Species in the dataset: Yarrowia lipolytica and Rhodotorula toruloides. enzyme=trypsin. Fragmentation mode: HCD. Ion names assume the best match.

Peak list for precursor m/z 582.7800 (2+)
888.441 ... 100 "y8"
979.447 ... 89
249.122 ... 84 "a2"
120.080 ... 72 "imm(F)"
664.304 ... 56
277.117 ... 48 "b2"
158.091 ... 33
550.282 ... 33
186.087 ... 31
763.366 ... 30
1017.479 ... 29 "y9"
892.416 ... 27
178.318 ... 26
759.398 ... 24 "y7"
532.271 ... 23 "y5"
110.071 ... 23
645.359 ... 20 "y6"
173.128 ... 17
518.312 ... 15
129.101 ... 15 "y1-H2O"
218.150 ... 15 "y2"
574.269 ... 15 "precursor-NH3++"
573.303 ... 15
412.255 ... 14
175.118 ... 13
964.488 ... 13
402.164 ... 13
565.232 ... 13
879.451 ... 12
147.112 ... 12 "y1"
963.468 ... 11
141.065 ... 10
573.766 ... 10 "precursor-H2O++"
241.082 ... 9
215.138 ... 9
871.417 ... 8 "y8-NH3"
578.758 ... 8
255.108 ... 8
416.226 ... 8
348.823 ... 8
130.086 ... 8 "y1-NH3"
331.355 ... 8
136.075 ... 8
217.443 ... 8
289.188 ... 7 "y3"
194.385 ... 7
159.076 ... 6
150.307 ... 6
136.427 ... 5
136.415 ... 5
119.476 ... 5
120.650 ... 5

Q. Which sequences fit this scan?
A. FEENLNEAAK (99%)
Probably mixed in: NASEVSSWER/2 at m/z 582.77, with 175.118 -> y1, 186.087 -> b2, 402.164 -> b4, 664.304 -> y5, 892.416 -> y7, 979.447 -> y8